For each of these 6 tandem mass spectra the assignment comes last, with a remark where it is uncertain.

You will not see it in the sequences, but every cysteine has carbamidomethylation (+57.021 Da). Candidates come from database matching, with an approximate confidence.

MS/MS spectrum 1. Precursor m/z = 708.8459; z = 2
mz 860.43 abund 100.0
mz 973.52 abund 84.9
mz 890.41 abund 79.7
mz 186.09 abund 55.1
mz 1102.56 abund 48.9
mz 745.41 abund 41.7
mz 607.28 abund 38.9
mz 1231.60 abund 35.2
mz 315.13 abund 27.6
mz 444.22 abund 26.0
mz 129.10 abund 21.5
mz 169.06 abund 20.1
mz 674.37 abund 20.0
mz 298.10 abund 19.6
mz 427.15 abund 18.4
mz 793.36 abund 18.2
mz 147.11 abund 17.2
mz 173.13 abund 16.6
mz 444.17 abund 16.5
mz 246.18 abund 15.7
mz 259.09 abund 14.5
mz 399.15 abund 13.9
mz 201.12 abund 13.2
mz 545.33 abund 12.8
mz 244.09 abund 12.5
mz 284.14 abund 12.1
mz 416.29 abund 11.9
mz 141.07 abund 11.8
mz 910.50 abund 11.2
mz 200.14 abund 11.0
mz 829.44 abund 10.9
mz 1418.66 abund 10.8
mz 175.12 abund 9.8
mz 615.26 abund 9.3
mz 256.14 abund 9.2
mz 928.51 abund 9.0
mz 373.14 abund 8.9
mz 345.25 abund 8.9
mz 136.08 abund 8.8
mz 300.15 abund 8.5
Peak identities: 129.10 y_1-18, 147.11 y_1, 169.06 b_2-17, 186.09 b_2, 244.09 internal NE, 246.18 y_2, 259.09 internal EE, 298.10 b_3-17, 300.15 internal LDA, 315.13 b_3, 345.25 y_3, 373.14 internal NEE, 416.29 y_4, 427.15 b_4-17, 444.17 b_4, 545.33 y_5, 674.37 y_6, 745.41 y_7, 860.43 y_8, 973.52 y_9, 1102.56 y_10, 1231.60 y_11
Hits:
* ANEELDAEEAVVK	99%

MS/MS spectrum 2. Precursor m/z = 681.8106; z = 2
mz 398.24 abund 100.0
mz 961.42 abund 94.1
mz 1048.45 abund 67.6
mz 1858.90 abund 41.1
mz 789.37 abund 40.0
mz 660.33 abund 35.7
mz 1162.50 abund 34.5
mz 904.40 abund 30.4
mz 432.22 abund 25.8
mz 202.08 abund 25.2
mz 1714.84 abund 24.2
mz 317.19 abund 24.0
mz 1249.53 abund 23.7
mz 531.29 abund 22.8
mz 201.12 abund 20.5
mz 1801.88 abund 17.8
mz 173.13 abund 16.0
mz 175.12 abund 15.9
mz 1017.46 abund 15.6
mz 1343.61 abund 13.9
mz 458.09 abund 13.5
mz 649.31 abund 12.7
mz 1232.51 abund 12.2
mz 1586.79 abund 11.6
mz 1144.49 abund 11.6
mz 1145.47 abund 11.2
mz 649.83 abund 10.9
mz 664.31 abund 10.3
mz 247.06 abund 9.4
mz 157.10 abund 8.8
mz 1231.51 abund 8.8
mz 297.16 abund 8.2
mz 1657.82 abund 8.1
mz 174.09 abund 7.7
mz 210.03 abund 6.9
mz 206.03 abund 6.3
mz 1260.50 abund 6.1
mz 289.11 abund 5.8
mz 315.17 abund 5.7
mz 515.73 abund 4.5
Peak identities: 173.13 a_2, 174.09 internal SN-28, 175.12 y_1, 201.12 b_2, 202.08 internal SN, 289.11 internal SNS, 297.16 b_3-18, 315.17 b_3, 317.19 y_3, 432.22 y_4, 515.73 y_10-18^2, 531.29 y_5, 660.33 y_6, 789.37 y_7, 904.40 y_8, 961.42 y_9, 1048.45 y_10, 1144.49 y_11-18, 1145.47 y_11-17, 1162.50 y_11, 1231.51 y_12-18, 1232.51 y_12-17, 1249.53 y_12
Hits:
* LSNSGDEEVDAAR	99%

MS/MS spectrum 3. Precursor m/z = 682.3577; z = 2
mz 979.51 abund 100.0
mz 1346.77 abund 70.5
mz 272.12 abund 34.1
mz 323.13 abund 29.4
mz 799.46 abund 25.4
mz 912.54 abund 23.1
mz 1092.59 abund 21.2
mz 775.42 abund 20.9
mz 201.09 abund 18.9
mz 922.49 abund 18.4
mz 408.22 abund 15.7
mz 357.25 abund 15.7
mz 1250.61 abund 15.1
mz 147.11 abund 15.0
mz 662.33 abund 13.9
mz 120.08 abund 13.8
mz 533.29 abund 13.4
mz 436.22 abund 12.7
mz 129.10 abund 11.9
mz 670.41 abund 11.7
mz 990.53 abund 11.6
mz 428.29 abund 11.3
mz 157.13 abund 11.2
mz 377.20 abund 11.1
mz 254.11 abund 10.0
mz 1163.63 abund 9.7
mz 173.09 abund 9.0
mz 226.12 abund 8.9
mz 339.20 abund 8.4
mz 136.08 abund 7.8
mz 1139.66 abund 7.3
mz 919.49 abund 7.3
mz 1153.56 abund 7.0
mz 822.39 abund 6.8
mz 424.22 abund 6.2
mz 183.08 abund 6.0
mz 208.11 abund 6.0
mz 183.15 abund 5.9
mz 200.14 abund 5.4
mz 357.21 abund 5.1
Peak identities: 120.08 F immonium, 129.10 y_1-18, 147.11 y_1, 200.14 b_2, 377.20 y_3
Hits:
* KAGINFNAGNTEK	40%
* LPEFNLNFNQK	15%
* other	45%

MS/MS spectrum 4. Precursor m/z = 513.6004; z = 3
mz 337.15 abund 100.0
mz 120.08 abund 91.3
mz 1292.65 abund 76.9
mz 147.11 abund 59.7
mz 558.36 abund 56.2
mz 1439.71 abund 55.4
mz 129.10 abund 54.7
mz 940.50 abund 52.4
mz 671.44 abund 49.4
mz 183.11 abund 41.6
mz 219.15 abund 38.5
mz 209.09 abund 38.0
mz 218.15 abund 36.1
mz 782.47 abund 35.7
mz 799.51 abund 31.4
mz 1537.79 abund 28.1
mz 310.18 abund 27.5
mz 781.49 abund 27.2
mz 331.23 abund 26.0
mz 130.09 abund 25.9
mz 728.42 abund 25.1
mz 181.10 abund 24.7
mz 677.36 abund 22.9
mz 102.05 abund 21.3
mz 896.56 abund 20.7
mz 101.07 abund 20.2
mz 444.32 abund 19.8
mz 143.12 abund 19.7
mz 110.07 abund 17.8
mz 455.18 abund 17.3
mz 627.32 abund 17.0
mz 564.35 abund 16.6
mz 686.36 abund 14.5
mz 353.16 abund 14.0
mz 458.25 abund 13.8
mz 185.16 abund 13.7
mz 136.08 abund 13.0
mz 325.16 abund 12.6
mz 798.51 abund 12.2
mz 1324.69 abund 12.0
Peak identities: 102.05 E immonium, 110.07 H immonium, 120.08 F immonium, 129.10 y_1-18, 130.09 y_1-17, 147.11 y_1, 219.15 a_2, 353.16 internal GASH, 728.42 y_6, 940.50 y_8, 1292.65 y_12, 1439.71 y_13
Hits:
* VFGASHPDPLEIEK	90%

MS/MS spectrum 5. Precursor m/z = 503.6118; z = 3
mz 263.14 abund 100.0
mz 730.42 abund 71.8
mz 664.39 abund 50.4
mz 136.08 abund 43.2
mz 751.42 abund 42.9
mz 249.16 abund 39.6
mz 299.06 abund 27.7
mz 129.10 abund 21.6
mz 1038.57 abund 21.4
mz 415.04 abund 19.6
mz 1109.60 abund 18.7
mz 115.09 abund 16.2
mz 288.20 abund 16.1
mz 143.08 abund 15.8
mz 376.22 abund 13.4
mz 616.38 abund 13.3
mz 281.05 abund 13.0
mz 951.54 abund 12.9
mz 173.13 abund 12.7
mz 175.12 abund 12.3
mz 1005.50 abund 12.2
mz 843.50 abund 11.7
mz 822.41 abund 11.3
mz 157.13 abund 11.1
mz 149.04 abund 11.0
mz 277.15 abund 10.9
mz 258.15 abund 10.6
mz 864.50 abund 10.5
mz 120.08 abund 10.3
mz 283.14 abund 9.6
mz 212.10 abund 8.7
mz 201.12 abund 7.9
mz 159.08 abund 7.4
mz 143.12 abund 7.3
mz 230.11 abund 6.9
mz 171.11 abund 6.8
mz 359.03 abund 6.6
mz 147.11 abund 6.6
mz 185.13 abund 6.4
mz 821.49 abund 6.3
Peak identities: 115.09 a_2, 143.08 b_2, 175.12 y_1, 212.10 b_3-18, 230.11 b_3, 258.15 internal SAV, 283.14 b_4-18, 664.39 y_6, 751.42 y_7, 864.50 y_8, 951.54 y_9, 1038.57 y_10, 1109.60 y_11
Hits:
* AASAVASSISPLAHAR	99%

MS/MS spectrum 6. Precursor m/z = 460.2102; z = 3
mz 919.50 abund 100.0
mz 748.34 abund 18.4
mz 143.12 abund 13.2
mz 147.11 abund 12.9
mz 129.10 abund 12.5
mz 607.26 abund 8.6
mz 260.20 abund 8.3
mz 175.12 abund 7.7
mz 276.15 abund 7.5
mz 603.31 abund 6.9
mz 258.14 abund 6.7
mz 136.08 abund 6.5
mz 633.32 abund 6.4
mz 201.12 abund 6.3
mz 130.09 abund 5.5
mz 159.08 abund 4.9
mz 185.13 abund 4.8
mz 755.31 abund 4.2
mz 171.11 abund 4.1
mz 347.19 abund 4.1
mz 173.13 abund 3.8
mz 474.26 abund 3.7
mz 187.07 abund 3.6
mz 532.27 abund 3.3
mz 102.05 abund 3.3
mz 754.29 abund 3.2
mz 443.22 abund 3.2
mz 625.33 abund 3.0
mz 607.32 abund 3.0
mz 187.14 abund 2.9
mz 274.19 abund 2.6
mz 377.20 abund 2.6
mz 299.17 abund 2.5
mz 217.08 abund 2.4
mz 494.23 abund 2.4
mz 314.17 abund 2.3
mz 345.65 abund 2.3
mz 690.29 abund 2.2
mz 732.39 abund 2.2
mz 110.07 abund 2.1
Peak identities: 102.05 E immonium, 110.07 H immonium, 129.10 y_1-18, 130.09 y_1-17, 147.11 y_1, 173.13 a_2, 201.12 b_2, 258.14 y_2-18, 276.15 y_2, 377.20 y_3, 494.23 b_5-18, 607.26 y_5, 607.32 b_6-18, 625.33 b_6, 690.29 y_6-64, 754.29 y_6
Hits:
* VTHSSLM(ox)DDTEK	99%

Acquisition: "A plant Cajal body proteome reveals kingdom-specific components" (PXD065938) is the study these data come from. The specimen is from Nicotiana benthamiana. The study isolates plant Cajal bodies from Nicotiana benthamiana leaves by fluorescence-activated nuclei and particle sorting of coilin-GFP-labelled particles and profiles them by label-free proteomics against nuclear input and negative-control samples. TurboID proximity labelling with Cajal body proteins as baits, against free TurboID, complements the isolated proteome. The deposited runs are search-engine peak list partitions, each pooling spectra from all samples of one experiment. The peptides come from proteins digested with trypsin. Processing: isotope clusters collapsed and converted to charge 1; other peaks left as measured.